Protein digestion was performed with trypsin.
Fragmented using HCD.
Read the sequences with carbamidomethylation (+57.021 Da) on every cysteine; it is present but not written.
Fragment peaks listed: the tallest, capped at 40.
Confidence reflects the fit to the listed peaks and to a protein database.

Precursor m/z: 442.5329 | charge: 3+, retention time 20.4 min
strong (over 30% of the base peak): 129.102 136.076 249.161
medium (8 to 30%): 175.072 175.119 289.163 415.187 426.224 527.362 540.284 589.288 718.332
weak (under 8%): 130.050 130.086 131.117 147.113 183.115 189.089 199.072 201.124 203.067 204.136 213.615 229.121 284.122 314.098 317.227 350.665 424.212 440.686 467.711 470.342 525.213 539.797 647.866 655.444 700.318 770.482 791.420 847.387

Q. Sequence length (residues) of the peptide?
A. Number of residues: 10.

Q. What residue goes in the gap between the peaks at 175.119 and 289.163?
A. The difference is 114.044, which corresponds to asparagine (N), residue mass 114.043.

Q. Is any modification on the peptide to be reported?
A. No reportable modification.

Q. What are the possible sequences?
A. YLDSEEYHNR (prob. 99%)

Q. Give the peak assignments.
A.
136.08  immonium Y
175.07  int DS-28
175.12  y(1)
201.12  int LD-28
203.07  int DS
213.62  y(3)^2
229.12  int LD
249.16  a(2)
289.16  y(2)
350.67  y(5)-18^2
415.19  y(6)-18^2
426.22  y(3)
467.71  y(7)^2
525.21  y(8)^2
589.29  y(4)
700.32  y(5)-18
718.33  y(5)

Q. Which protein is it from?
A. Small ribosomal subunit protein mS40 (Mrps18b, Q99N84), residues 56 to 65.

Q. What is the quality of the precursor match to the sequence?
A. Computed m/z 442.5301, giving +6.4 ppm error.